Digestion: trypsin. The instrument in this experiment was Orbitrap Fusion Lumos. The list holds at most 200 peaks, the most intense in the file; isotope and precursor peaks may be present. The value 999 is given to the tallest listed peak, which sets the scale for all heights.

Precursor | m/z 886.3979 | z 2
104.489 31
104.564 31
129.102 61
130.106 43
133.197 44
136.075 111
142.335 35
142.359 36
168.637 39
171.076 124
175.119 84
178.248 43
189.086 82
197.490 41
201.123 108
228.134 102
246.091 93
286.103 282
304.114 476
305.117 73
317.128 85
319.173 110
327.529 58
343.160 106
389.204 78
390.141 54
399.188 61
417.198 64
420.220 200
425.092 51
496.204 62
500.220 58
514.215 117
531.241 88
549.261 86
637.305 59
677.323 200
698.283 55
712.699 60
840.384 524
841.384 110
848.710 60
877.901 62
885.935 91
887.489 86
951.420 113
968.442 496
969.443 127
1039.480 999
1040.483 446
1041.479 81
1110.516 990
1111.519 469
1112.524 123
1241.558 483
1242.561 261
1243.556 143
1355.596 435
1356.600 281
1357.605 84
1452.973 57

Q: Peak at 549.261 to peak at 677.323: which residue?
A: The match is glutamine (Q): gap 128.062, residue mass 128.059.

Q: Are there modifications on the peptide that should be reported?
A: No, there is none to report.

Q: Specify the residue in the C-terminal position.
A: R, that is, arginine.

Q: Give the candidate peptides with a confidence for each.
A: STDLNMAAQYQETGSR
Estimated confidence: near certain, 99%

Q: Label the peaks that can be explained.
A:
136.075,immonium Y
171.076,b2-H2O
175.119,y1
189.086,b2
228.134,internal LN
246.091,internal NM
286.103,b3-H2O
304.114,b3
305.117,b3 13C
317.128,internal NMA
319.173,y3
343.160,internal DLN
389.204,a4
399.188,b4-H2O
417.198,b4
420.220,y4
514.215,b5-NH3
531.241,b5
549.261,y5
677.323,y6
840.384,y7
841.384,y7 13C
951.420,y8-NH3
968.442,y8
969.443,y8 13C
1039.480,y9
1040.483,y9 13C
1041.479,y9 13C2
1110.516,y10
1111.519,y10 13C
1112.524,y10 13C2
1241.558,y11
1242.561,y11 13C
1243.556,y11 13C2
1355.596,y12
1356.600,y12 13C
1357.605,y12 13C2

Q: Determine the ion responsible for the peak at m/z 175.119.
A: m/z 175.119 is assigned as y1, that is, the last residue (R), charge 1+.